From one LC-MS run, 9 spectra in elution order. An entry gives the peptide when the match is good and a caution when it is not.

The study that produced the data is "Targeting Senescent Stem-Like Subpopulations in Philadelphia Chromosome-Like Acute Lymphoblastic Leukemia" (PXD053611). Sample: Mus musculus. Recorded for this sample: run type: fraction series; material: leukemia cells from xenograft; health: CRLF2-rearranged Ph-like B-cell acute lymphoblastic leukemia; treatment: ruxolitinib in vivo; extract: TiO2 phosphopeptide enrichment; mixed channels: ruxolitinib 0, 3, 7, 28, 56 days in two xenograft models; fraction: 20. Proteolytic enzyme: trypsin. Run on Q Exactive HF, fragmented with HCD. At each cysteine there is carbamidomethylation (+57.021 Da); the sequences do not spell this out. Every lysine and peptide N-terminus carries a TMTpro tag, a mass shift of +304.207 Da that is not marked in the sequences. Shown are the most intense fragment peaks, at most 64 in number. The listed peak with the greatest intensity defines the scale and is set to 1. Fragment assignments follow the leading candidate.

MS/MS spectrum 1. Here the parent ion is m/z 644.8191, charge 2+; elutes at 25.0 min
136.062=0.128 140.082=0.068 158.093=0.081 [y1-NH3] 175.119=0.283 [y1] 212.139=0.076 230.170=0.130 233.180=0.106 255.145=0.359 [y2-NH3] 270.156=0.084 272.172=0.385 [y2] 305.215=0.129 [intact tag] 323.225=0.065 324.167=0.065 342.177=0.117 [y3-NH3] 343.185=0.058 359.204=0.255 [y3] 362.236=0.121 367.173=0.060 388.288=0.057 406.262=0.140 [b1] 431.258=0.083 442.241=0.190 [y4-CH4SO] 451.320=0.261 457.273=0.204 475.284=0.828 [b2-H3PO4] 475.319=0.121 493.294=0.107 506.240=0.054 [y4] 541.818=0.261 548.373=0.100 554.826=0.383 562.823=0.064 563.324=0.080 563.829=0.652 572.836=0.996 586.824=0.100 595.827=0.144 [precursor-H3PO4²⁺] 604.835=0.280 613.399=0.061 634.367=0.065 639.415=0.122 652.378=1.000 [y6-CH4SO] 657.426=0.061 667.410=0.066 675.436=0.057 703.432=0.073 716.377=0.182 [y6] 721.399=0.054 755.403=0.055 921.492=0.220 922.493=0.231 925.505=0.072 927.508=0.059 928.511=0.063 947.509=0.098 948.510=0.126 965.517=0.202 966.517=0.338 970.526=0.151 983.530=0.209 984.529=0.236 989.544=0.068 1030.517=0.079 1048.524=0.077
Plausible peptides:
* TS(ph)PIM(ox)SPR - 0.98

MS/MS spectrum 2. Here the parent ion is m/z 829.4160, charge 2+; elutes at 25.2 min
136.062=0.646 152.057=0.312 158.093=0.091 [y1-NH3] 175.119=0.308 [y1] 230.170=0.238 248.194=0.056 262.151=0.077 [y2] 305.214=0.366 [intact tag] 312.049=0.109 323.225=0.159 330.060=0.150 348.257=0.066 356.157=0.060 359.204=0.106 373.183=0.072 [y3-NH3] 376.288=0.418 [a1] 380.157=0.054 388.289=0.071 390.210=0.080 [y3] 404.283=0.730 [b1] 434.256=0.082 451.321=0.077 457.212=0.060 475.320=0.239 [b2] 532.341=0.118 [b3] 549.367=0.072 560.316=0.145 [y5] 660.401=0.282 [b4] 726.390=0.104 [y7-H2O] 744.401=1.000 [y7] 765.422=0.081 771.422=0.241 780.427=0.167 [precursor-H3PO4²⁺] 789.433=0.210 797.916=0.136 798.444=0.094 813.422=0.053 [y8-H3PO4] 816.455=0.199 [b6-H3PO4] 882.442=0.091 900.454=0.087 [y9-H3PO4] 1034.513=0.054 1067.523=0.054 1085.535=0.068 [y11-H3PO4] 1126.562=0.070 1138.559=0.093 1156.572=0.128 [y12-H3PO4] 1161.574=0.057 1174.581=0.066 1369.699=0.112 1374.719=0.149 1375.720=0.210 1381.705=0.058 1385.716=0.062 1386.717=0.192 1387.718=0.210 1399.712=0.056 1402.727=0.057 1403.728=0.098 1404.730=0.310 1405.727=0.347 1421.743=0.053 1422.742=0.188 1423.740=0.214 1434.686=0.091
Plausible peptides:
* VAGQSS(ph)PSGIQSR - 0.95

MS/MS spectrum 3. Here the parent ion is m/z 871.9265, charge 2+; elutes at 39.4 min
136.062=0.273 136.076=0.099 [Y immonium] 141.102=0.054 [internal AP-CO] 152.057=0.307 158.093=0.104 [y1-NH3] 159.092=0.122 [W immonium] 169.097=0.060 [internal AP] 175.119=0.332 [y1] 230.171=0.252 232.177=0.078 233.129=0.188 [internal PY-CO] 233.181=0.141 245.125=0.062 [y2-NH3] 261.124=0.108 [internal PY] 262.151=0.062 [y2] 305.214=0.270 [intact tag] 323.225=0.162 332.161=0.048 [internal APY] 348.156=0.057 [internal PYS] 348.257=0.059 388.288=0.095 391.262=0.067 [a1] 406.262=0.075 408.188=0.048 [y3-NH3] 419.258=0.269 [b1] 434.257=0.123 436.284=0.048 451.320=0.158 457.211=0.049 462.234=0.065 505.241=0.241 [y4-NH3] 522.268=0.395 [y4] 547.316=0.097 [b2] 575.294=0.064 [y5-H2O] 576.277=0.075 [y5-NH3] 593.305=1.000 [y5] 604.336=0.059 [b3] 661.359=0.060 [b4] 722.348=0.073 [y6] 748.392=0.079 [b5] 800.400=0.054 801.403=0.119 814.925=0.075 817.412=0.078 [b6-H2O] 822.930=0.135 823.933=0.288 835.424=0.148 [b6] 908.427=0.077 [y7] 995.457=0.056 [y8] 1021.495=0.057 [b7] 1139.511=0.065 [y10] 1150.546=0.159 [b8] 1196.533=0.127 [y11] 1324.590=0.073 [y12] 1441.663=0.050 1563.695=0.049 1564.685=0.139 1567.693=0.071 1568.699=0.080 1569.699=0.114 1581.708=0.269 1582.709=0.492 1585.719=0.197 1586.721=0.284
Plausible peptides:
* NQGGSSWEAPYSR - 0.99

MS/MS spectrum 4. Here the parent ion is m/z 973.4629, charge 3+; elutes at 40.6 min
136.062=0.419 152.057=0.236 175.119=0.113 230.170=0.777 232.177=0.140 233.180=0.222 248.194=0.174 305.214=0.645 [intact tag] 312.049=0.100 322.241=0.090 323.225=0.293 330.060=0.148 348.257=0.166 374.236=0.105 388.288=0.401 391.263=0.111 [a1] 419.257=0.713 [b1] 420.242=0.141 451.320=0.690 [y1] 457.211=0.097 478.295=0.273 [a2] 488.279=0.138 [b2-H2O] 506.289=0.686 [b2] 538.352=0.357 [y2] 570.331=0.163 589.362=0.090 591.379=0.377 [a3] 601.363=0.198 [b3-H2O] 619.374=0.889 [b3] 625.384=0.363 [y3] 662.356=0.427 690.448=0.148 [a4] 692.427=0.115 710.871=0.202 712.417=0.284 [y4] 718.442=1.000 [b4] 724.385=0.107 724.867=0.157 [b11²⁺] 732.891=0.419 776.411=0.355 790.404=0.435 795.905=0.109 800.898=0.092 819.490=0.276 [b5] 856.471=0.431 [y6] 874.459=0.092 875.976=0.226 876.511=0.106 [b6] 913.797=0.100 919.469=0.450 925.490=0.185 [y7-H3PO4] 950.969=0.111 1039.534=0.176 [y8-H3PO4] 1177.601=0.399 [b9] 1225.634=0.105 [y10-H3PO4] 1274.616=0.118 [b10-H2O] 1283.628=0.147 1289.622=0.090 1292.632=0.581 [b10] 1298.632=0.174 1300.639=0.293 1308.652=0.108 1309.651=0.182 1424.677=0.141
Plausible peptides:
* NSLVTGGEDDRM(ox)SVNS(ph)GSSSSK - 0.90
* NSLVTGGEDDRM(ox)SVNSGS(ph)SSSK - 0.05

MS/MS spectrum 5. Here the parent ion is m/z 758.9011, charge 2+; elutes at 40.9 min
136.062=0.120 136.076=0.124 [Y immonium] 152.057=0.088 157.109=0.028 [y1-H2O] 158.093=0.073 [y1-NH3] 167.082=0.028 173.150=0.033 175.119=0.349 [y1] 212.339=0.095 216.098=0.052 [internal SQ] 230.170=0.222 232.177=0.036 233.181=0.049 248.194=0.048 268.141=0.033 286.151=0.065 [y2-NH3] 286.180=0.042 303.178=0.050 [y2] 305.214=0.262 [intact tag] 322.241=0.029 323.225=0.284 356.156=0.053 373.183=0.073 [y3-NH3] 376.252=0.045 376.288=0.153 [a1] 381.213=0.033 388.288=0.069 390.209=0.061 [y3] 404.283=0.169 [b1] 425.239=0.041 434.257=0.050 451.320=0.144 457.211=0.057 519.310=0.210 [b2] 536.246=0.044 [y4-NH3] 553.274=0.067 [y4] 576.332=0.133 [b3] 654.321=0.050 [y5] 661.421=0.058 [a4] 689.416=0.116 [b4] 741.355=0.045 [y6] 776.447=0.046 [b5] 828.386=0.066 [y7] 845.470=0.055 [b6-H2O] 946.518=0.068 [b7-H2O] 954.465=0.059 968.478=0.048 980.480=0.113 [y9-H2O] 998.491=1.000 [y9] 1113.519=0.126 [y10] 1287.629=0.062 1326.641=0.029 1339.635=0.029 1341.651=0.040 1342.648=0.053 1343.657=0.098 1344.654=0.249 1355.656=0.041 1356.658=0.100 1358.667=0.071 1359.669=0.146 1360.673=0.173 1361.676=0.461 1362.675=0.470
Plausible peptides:
* VDGISSTYSQR - 0.99

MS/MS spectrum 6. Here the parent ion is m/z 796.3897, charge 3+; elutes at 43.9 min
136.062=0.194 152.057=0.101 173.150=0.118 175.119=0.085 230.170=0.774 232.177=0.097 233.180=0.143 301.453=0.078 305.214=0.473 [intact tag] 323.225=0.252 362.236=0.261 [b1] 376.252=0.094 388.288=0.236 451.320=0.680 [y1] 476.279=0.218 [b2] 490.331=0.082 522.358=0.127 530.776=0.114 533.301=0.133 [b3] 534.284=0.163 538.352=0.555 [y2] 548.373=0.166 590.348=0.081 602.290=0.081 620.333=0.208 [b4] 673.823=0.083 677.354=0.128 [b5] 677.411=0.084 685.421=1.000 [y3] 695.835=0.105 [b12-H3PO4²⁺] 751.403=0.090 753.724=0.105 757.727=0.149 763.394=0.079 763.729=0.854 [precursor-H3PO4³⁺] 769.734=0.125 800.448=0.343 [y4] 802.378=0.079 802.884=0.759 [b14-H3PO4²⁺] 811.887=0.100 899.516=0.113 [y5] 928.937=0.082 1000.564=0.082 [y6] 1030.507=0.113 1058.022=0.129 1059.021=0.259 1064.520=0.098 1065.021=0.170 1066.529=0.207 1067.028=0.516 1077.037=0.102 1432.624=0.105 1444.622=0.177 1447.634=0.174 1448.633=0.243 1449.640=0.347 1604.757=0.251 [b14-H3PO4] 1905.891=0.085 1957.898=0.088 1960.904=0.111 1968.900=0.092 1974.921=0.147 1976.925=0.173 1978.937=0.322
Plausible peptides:
* GNGSGGS(ph)RENSTVDFSK - 0.65
* GNGSGGSRENS(ph)TVDFSK - 0.35

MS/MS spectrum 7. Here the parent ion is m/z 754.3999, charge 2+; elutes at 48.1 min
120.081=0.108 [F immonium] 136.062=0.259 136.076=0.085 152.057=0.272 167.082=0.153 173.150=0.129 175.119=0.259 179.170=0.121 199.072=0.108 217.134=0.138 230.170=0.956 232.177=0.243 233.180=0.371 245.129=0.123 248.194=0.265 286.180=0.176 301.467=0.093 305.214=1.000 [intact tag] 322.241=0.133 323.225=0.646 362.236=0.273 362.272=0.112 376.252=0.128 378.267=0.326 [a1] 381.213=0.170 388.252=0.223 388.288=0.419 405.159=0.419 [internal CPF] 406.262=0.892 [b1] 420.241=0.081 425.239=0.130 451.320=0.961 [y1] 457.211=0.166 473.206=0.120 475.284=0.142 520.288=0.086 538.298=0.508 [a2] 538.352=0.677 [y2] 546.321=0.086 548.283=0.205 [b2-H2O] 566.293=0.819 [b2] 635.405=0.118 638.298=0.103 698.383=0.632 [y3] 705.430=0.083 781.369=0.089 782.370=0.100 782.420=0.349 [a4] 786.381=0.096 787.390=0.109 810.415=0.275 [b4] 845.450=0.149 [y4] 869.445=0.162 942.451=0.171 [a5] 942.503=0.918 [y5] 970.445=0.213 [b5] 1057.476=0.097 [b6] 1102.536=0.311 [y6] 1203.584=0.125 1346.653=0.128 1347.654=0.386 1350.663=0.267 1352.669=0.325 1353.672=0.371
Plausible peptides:
* TCPFCSK - 0.99

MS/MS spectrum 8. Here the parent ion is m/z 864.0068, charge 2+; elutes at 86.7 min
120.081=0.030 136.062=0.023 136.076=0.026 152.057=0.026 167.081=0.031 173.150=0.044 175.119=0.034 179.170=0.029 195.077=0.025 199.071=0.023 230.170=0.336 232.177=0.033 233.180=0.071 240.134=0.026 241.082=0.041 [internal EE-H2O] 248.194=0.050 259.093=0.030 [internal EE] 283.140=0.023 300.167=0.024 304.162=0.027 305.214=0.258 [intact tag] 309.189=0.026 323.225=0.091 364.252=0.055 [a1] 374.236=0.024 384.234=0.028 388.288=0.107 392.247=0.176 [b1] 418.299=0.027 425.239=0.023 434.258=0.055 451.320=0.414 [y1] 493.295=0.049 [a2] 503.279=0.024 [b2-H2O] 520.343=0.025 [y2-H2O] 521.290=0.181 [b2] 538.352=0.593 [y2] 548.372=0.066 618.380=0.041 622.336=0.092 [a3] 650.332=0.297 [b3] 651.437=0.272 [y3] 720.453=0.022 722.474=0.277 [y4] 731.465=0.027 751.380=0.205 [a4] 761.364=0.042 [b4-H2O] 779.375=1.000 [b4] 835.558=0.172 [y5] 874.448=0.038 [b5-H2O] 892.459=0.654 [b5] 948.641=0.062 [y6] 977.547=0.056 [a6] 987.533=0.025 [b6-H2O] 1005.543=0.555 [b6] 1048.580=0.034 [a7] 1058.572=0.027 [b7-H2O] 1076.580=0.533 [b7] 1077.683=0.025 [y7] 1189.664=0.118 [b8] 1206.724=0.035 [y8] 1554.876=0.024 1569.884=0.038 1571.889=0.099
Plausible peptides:
* SEEEILAISK - 0.99

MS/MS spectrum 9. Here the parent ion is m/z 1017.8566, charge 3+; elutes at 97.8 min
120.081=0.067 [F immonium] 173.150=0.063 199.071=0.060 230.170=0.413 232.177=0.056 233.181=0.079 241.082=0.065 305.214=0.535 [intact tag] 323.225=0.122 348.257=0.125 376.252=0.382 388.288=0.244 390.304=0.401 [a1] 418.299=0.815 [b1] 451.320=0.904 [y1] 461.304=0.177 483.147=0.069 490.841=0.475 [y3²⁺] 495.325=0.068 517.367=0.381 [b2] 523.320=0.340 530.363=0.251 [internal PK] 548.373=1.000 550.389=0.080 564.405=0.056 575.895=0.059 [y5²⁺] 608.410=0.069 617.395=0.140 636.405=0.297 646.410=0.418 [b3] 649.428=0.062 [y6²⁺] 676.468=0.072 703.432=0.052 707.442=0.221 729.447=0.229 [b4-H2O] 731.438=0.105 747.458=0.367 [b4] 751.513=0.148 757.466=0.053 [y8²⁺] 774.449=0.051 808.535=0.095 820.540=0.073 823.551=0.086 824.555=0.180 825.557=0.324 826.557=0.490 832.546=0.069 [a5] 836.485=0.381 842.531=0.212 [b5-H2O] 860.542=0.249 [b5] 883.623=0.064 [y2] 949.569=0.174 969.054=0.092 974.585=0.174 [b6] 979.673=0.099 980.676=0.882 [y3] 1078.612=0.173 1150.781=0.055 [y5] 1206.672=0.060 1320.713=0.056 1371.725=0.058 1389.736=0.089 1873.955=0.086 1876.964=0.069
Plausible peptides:
* IVETINS(ph)DS(ph)DSEFGIPKK - 0.85
* IVETINS(ph)DSDS(ph)EFGIPKK - 0.05
* IVETINSDS(ph)DS(ph)EFGIPKK - 0.05